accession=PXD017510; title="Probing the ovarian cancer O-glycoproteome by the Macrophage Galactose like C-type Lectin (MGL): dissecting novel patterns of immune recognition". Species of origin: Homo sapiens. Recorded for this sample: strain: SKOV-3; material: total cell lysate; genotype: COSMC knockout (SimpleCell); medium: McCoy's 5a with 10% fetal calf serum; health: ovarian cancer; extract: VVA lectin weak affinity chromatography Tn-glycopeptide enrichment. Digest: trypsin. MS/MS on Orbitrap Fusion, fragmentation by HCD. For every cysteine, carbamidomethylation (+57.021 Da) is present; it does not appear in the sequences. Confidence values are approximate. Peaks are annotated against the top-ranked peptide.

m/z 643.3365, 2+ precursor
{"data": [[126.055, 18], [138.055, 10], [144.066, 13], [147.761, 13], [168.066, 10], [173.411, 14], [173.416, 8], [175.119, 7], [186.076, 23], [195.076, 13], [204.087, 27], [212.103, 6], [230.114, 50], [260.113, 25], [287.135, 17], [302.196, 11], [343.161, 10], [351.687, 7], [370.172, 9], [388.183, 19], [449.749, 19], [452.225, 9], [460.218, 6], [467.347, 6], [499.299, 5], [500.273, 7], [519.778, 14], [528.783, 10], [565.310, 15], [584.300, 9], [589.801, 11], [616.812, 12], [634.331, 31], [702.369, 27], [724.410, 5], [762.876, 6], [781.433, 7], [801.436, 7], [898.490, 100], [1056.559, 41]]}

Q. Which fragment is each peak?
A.
y_1	175.119
y_3	452.225
y_4	565.310
y_5	702.369
y_5(2+)	351.687
y_6	801.436
y_7	898.490
y_7(2+)	449.749
y_8(2+)	500.273
y_9	1056.559
y_9(2+)	528.783
b_2	230.114
b_3	287.135
b_4	388.183
b_6	584.300
y_9-H2O(2+)	519.778
b_2-H2O	212.103
b_4-H2O	370.172
precursor-H2O(2+)	634.331

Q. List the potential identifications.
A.
  TQGTPVHLNYR (prob. 0.99)

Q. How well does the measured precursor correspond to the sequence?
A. Referenced to the computed m/z of 643.3360, the error is +0.7 ppm.

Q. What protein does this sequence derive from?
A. Endoplasmic reticulum mannosyl-oligosaccharide 1,2-alpha-mannosidase (MAN1B1, Q9UKM7), residues 239 to 249.